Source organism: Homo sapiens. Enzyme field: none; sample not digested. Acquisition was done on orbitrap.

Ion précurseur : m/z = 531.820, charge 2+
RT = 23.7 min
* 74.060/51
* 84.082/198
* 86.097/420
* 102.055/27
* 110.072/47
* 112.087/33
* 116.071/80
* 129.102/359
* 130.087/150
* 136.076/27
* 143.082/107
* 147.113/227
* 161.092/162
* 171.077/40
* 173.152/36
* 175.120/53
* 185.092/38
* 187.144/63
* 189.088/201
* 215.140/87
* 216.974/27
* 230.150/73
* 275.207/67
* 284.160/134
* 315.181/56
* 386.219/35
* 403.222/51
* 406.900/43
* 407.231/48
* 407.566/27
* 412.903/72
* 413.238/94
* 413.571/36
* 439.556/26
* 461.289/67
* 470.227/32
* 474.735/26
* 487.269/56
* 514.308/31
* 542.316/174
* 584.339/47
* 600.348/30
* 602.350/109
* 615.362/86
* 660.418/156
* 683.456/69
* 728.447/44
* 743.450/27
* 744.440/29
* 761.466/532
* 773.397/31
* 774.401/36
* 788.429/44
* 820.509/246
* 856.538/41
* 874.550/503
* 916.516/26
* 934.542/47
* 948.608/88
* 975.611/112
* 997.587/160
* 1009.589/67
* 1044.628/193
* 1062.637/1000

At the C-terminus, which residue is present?
K (lysine).

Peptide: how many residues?
Residue count: 9.

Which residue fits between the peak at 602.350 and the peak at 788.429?
The spacing comes out at 186.079. That corresponds to tryptophan (W), residue mass 186.079.

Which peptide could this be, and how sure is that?
STITKAWKK (very high, 99%)

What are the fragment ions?
147.113 y1 | 275.207 y2 | 461.289 y3 | 660.418 y5 | 761.466 y6 | 874.550 y7 | 975.611 y8 | 189.088 b2 | 403.222 b4 | 602.350 b6 | 788.429 b7 | 916.516 b8 | 129.102 y1-H2O | 130.087 y1-NH3 | 743.450 y6-H2O | 744.440 y6-NH3 | 856.538 y7-H2O | 171.077 b2-H2O | 284.160 b3-H2O | 584.339 b6-H2O | 161.092 a2 | 1062.637 precursor | 187.144 TI-CO internal | 215.140 TI internal | 230.150 TK internal | 315.181 WK internal | 386.219 KAW internal | 487.269 TKAW internal | 74.060 immonium T | 84.082 immonium K-NH3 | 86.097 immonium L/I

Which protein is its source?
Tigger transposable element-derived protein 2 (TIGD2, Q4W5G0), residues 379 to 387.